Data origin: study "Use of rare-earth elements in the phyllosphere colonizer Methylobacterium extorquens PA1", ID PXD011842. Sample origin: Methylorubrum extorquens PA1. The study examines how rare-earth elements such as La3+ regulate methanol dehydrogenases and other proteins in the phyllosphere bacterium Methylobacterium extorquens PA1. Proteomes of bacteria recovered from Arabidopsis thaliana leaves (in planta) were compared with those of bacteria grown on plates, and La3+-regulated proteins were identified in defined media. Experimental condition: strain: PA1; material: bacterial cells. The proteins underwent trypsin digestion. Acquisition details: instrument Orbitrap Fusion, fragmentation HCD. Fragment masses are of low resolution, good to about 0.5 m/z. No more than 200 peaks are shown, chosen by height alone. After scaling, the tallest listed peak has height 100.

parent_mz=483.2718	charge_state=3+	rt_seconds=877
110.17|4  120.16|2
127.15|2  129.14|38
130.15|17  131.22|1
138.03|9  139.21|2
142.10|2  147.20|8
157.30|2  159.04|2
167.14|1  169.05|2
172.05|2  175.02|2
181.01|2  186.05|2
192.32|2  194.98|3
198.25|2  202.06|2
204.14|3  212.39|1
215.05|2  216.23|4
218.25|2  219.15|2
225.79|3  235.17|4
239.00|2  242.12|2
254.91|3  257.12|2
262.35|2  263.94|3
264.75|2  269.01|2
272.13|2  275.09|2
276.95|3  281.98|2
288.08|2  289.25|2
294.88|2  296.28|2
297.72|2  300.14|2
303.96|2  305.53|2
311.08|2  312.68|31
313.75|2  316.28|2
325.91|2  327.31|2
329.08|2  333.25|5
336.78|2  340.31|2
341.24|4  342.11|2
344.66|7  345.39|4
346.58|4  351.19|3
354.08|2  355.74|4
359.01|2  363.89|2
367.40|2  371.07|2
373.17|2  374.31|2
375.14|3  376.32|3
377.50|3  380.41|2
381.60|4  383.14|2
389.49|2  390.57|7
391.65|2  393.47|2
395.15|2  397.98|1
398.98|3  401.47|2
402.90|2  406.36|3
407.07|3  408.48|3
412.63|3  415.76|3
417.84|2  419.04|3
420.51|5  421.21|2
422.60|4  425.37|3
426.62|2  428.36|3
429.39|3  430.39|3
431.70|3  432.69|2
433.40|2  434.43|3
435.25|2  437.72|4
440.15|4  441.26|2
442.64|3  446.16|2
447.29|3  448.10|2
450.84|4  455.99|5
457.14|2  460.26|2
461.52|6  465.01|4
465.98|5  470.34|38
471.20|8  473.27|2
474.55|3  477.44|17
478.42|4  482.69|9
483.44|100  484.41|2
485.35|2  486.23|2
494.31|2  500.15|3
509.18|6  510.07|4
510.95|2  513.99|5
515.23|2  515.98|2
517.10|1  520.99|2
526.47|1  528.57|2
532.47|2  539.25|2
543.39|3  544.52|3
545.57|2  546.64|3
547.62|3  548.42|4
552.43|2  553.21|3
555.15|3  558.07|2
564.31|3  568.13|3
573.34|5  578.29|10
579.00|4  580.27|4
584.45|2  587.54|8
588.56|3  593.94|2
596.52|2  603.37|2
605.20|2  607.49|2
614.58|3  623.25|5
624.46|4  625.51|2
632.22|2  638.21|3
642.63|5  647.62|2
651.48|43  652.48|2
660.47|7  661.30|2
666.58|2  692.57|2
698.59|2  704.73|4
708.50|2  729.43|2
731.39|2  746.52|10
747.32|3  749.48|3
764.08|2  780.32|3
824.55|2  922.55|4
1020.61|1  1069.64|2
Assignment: VRRPDTVDFSKK, 98%
Modifications: none
Calculated mass: 1446.7943 Da
Precursor error: -0.5 ppm
Intensity explained: 20%
Bond coverage: 2 of 11
From protein: Amidinotransferase (gatm, A0A1S1P0T0)
Measured neutral mass: 1446.794 Da
Order not shown by the fragments: V1-S10
Fragment assignments: y2++ (138.03), y1 (147.20), y2 (275.09), b5++ or y5++ (312.68), y8++ or b8++ (470.34), precursor-H2O+++ (477.44), b10-H2O++ (578.29), b10++ (587.54), b11++ (651.48)